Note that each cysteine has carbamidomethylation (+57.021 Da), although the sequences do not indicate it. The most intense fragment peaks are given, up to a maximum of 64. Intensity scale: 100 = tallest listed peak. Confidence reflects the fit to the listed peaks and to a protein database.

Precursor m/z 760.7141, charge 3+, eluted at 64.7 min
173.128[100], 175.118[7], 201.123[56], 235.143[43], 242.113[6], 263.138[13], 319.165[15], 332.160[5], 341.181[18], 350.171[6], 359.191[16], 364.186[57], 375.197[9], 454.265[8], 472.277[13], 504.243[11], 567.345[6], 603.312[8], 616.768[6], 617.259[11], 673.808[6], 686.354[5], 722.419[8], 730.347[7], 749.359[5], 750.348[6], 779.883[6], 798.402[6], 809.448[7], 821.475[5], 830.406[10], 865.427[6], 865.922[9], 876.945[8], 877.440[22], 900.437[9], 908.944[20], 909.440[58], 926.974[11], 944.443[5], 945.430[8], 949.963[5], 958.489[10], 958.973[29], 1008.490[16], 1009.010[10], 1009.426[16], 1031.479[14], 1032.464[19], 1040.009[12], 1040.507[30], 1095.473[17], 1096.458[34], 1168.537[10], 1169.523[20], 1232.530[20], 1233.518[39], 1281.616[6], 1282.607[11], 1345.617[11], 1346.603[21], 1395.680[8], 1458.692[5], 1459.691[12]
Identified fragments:
ion	m/z
a2	173.13
y1	175.12
b2	201.12
internal YV-CO	235.14
internal YV	263.14
internal YVS-H2O	332.16
internal YVS	350.17
internal VSAT	359.19
b3	364.19
y3	375.20
y4	504.24
y5	603.31
y11²⁺	617.26
y12²⁺	673.81
y13²⁺	730.35
y6	750.35
y14²⁺	779.88
y15-CH4SO²⁺	798.40
y15²⁺	830.41
y16²⁺	865.92
y17-CH4SO²⁺	877.44
y17-H2O²⁺	900.44
y17²⁺	909.44
y18-CH4SO²⁺	926.97
y9-CH4SO	945.43
y18-H2O²⁺	949.96
y18²⁺	958.97
y9	1009.43
y10-CH4SO	1032.46
y19²⁺	1040.51
y10	1096.46
y11-CH4SO	1169.52
y11	1233.52
y12-CH4SO	1282.61
y12	1346.60
y13-CH4SO	1395.68
y13	1459.69
Leading candidate: SLYVSATVILHSGSDM[+15.9949]VQ[+0.9840]AER, 0.99
Chemical formula: C97H158N26O35S
Precursor mass error: +4.4 ppm
Share of listed intensity explained: 73%
Protein match: Complement C3 (C3, P01024)
Measured neutral mass: 2279.120 Da
Order taken from the database: S1-L2, G13-D15, A19-E20

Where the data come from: Species sampled: Homo sapiens. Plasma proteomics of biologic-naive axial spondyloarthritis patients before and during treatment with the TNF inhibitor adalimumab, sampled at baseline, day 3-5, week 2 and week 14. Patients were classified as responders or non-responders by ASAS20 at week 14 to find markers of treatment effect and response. Sample conditions: material: depleted plasma; treatment: adalimumab; clinical group: axial spondyloarthritis, responder. Protein digestion was performed with trypsin. The mass spectrometer was Q Exactive HF.